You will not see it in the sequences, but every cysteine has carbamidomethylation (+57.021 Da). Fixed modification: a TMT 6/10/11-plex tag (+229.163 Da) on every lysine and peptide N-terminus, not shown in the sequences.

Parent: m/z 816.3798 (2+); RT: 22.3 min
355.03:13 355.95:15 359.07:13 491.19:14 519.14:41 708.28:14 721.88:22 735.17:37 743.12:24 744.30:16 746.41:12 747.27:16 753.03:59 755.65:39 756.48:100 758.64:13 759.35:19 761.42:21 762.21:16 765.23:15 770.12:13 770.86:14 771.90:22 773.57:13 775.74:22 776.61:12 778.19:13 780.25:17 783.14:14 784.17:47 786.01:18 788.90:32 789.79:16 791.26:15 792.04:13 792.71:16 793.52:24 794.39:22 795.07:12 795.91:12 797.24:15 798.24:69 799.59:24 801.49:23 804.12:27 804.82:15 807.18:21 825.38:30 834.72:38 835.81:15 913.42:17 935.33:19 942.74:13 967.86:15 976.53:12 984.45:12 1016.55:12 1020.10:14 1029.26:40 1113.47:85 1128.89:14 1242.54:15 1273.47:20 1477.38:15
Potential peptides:
#1 ECPPAEAEEQSR (confidence 99%)
PTMs: only the fixed ones; Theoretical neutral mass: 1630.7460 Da; Bonds covered: 6 of 11; Precursor neutral mass: 1630.745 Da
Annotated peaks:
m/z 1113.47: y_10
m/z 1273.47: y_11
m/z 359.07: b_1
m/z 784.17: b_5
m/z 913.42: b_6
m/z 984.45: b_7
m/z 1242.54: b_9
m/z 491.19: a_2
m/z 519.14: y_4 or b_2
m/z 807.18: p-H2O 2+

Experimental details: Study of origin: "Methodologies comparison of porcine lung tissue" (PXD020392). The sample was prepared from Sus scrofa domesticus. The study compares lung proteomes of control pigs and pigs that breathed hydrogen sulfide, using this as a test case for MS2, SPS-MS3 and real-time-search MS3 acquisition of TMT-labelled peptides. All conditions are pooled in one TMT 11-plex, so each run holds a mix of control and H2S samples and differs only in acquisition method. Recorded for this sample: material: lung tissue; tmt mix: control and hydrogen sulfide inhalation lung samples; fraction: fraction 4. Digestion enzyme: trypsin. MS/MS on Orbitrap Fusion Lumos, fragmentation by CID. Expect fragment mass errors of up to 0.5 m/z.